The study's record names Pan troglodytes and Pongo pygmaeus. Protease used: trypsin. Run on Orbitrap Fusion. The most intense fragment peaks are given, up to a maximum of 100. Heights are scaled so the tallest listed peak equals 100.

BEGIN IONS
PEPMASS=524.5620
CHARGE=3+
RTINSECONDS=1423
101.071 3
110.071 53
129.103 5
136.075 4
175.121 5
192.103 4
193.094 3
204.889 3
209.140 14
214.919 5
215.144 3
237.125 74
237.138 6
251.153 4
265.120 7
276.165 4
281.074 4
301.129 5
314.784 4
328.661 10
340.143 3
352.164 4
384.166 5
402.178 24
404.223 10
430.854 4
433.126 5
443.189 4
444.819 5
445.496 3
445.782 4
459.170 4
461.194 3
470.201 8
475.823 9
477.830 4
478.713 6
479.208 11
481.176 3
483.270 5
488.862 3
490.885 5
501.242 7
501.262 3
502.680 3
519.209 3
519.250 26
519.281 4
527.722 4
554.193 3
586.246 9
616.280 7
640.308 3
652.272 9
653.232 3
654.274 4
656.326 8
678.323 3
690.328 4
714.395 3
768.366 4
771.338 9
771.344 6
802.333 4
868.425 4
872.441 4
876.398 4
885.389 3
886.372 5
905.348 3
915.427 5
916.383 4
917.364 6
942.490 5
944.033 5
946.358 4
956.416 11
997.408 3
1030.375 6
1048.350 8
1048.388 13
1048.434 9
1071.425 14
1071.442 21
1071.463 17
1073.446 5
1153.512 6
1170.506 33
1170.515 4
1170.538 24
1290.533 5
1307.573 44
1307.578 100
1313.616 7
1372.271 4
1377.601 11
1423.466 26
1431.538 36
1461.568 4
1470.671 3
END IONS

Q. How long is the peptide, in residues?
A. Length: 13 residues.

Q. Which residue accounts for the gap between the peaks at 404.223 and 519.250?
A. The interval measures 115.027 and matches aspartate (D), residue mass 115.027.

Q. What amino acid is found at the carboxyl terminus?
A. Arginine [R].

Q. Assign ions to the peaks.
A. 101.071 imm Q | 110.071 imm H | 136.075 imm Y | 175.121 y1 | 237.125 a2 | 265.120 b2 | 276.165 y2 | 328.661 y5 2+ | 352.164 internal HVD | 384.166 b3-H2O | 402.178 b3 | 404.223 y3 | 443.189 y7 2+ | 470.201 y8-NH3 2+ | 478.713 y8 2+ | 490.885 y12 3+ | 501.242 b4 | 519.250 y4 | 527.722 y9-NH3 2+ | 616.280 b5 | 771.338 y6 | 885.389 y7 | 916.383 b8 | 956.416 y8 | 1071.442 y9 | 1170.515 y10 | 1290.533 y11-NH3 | 1307.573 y11

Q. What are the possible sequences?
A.
  TYHVDANDHDQTR	0.99